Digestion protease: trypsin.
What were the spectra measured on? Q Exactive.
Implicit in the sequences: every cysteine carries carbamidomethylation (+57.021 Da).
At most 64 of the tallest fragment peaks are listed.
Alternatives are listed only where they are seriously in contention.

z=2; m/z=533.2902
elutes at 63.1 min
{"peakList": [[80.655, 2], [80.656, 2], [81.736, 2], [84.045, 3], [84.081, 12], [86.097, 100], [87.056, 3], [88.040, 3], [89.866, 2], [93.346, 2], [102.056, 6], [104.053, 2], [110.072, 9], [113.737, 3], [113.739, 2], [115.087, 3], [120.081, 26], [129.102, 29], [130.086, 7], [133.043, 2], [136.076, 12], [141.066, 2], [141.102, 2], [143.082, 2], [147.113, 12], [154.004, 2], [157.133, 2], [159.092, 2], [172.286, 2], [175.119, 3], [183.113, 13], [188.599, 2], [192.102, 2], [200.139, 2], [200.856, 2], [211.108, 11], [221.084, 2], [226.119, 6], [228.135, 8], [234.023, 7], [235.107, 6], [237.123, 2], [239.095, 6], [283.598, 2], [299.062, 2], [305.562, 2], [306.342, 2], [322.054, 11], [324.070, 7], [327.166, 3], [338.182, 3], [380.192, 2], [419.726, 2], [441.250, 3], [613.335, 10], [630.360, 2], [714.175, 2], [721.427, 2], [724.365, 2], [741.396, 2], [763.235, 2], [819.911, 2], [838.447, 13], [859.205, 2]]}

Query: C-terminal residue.
K (lysine).

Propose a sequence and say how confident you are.
#1 LNPQTAFFK (0.98)

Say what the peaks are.
86.097 [Imm-L/I]; 129.102 [y1-H2O]; 120.081 [Imm-F]; 838.447 [y7]; 84.081 [Imm-K-NH3]; 147.113 [y1]; 211.108 [b2-NH3]; 613.335 [y5]; 228.135 [b2]; 130.086 [y1-NH3]; 226.119 [internal PQ]; 84.045 [Imm-Q-NH3]; 87.056 [Imm-N]; 441.250 [y3]; 327.166 [internal PQT]; 200.139 [a2]; 741.396 [y6]; 419.726 [y7 2+]; 724.365 [y6-NH3]